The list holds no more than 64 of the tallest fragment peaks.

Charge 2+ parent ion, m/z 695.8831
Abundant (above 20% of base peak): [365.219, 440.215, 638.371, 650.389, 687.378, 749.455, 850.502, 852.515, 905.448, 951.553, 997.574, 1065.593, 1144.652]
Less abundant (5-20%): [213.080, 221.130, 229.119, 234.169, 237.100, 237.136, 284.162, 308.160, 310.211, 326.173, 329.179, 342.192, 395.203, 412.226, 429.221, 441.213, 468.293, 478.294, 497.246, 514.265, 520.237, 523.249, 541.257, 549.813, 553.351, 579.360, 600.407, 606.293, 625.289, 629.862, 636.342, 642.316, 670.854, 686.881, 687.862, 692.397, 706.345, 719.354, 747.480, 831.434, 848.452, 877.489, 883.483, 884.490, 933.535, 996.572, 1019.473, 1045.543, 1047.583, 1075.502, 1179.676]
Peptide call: DPINTTVATLFAK
P(correct): 99%
Modified residues: none
Monoisotopic mass: 1389.7504 Da
Precursor mass error: +0.9 ppm
Intensity explained: 52%
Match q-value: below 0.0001
Identified fragments:
1065.593  y10
951.553  y9
650.389  y6
749.455  y7
850.502  y8
440.215  b4
638.371  y12++
365.219  y3
687.378  p-NH3++
686.881  p-H2O++
579.360  y5
326.173  b3
1047.583  y10-H2O
625.289  b6-NH3
523.249  b5-H2O
308.160  b3-H2O
541.257  b5
629.862  y12-NH3++
642.316  b6
933.535  y9-H2O
478.294  y4

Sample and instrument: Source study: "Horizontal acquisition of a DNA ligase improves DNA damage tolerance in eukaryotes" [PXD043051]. The sample was prepared from Adineta vaga. Conditions of this sample: material: whole animal soluble protein extract. The proteins underwent trypsin digestion. Source instrument: timsTOF Pro.